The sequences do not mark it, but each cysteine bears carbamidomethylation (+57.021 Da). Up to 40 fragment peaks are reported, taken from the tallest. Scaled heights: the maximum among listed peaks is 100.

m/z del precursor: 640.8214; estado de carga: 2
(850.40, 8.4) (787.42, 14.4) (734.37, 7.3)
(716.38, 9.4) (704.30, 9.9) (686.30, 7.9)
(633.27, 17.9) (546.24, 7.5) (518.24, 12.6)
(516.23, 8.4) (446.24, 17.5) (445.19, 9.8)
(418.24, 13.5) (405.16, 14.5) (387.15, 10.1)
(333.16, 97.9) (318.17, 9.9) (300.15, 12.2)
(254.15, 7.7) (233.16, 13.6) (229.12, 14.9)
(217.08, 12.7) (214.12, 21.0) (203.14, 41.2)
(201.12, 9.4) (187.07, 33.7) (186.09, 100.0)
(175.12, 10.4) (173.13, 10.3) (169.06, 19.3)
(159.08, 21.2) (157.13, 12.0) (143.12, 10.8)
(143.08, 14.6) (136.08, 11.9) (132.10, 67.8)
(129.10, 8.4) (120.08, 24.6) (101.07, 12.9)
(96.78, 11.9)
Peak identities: Imm-Q at 101.07, Imm-F at 120.08, y1+ at 132.10, DA-CO internal at 159.08, b2-NH3+ at 169.06, IS-CO internal at 173.13, b2+ at 186.09, DA internal at 187.07, IS internal at 201.12, y2+ at 203.14, SE internal at 217.08, ID internal at 229.12, y3-H2O+ at 300.15, y3+ at 318.17, b3+ at 333.16, STSE internal at 405.16, a4+ at 418.24, SEID internal at 445.19, b4+ at 446.24, b8+ at 850.40
Possible identities:
1. GQFISTSEIDAL, probability 99%
Modified residues: none; Matched intensity: 71%; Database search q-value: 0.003; Peptide ends: one end was not made by the enzyme

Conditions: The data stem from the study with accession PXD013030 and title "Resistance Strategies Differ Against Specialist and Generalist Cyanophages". Recorded for this sample: organism: Synechococcus; treatment: cyanophage infection. The sample was digested using trypsin. How were the spectra acquired? On Q Exactive, using HCD.